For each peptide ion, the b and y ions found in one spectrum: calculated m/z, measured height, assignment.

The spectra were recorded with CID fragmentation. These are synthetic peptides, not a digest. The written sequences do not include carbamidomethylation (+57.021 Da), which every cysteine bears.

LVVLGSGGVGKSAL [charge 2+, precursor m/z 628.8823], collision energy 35
203.139[4%][y2] 213.160[10%][b2] 290.171[5%][y3] 312.228[14%][b3] 344.703[1%][y8 2+] 418.266[6%][y4] 425.312[10%][b4] 473.272[3%][y11 2+]
475.287[27%][y5] 482.334[6%][b5] 484.300[14%][b11 2+] 522.806[12%][y12 2+] 527.816[48%][b12 2+] 563.335[100%][b13 2+] 569.366[32%][b6] 572.340[9%][y13 2+]
574.356[5%][y6] 683.409[6%][b8] 688.399[13%][y8] 775.431[12%][y9] 782.477[21%][b9] 832.452[40%][y10] 839.499[8%][b10] 945.536[18%][y11]
967.594[25%][b11] 1044.605[13%][y12] 1054.625[21%][b12] 1125.663[18%][b13] 1143.673[1%][y13]

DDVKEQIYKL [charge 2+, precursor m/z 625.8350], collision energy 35
231.061[2%][b2] 260.197[11%][y2] 294.137[1%][b5 2+] 330.130[3%][b3] 397.226[1%][y6 2+] 414.709[1%][b7 2+] 423.260[11%][y3] 458.225[3%][b4]
461.274[8%][y7 2+] 496.240[2%][b8 2+] 510.808[100%][y8 2+] 536.344[16%][y4] 560.288[6%][b9 2+] 568.322[28%][y9 2+] 587.267[8%][b5] 664.403[7%][y5]
715.326[12%][b6] 793.445[28%][y6] 828.410[25%][b7] 921.540[13%][y7] 991.473[37%][b8] 1020.609[2%][y8] 1119.568[2%][b9]

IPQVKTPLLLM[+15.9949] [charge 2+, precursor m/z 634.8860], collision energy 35
211.144[2%][b2] 279.137[19%][y2] 339.203[3%][b3] 392.221[4%][y3] 438.271[10%][b4] 439.279[3%][b8 2+] 495.821[16%][b9 2+] 505.305[1%][y4]
529.818[6%][y9 2+] 552.363[30%][b10 2+] 566.366[6%][b5] 578.344[100%][y10 2+] 602.358[30%][y5] 667.414[7%][b6] 703.406[7%][y6] 764.466[2%][b7]
831.501[15%][y7] 877.551[13%][b8] 930.569[10%][y8] 990.635[31%][b9] 1058.628[8%][y9] 1103.719[25%][b10]

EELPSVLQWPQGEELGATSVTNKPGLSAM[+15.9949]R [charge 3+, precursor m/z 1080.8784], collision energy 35
655.330[7%][b6] 747.382[9%][y7] 753.391[2%][y15 2+] 768.414[7%][b7] 809.933[2%][y16 2+] 874.454[5%][y17 2+] 896.472[9%][b8] 938.975[2%][y18 2+]
967.486[5%][y19 2+] 989.520[7%][y9] 1031.515[5%][y20 2+] 1173.081[93%][y22 2+] 1237.111[48%][y23 2+] 1276.668[7%][y12] 1293.653[100%][y24 2+] 1296.153[5%][b24 2+]
1343.187[9%][y25 2+] 1364.684[5%][b12] 1377.715[2%][y13] 1381.206[5%][b26 2+] 1386.703[9%][y26 2+] 1424.722[2%][b27 2+] 1435.229[34%][y27 2+] 1491.771[5%][y28 2+]